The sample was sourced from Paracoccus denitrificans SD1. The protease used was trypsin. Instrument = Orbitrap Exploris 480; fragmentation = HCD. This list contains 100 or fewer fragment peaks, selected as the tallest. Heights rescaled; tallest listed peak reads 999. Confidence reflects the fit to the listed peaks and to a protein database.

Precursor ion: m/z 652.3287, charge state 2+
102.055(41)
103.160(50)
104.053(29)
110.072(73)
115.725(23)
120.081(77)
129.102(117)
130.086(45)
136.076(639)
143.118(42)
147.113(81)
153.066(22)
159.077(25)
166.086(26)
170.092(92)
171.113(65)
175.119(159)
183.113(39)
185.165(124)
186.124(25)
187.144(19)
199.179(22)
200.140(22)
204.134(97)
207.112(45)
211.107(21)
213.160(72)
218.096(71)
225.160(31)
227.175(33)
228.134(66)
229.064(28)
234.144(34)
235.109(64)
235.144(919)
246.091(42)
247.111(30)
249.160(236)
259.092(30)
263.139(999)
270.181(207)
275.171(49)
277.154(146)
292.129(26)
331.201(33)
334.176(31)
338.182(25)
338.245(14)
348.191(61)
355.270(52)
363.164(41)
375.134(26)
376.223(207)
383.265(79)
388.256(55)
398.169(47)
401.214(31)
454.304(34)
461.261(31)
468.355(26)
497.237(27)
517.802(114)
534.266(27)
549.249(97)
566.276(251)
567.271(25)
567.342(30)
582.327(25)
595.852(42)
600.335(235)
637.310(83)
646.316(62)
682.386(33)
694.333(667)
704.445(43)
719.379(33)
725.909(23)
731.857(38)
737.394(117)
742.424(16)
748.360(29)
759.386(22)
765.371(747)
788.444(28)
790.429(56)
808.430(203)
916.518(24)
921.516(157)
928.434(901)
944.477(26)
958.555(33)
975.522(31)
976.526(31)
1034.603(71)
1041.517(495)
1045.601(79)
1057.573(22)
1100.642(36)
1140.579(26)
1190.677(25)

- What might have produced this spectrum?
  YVIYAGAPMYR (confidence 99%)

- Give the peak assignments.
  263.139 is b2; 235.144 is a2; 928.434 is y8; 765.371 is y7; 694.333 is y6; 136.076 is immonium Y; 1041.517 is y9; 566.276 is y4; 249.160 is int IY-CO; 376.223 is b3; 175.119 is y1; 277.154 is int IY; 185.165 is int VI-CO; 549.249 is y4-NH3; 637.310 is y5; 213.160 is int VI; 235.109 is int YA; 348.191 is int IYA; 207.112 is int YA-CO; 363.164 is int YAGA; 104.053 is immonium M; 1140.579 is y10; 292.129 is int YAG; 338.182 is y2

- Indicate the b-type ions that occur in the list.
  b2 and b3.

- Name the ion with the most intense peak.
  The peak at m/z 263.139 belongs to b2, i.e. the first 2 residues (YV), charge 1+.